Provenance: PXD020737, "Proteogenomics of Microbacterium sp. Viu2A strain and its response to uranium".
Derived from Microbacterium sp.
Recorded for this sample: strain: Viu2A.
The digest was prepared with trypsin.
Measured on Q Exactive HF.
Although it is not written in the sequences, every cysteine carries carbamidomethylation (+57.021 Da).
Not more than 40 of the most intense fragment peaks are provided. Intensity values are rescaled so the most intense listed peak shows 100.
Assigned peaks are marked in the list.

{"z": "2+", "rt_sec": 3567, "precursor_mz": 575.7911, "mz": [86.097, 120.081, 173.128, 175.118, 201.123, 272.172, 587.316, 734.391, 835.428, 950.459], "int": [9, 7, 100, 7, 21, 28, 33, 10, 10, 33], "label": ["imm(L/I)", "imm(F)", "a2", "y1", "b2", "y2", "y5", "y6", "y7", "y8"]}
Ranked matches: {"SIDTFSVEPR": "confident"}
Modifications: none | Molecular formula: C50H79N13O18 | Calculated mass: 1149.5666 Da | Matched intensity: 100% | Backbone bonds with an ion: 6 of 9 | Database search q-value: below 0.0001 | Observed mass: 1149.568 Da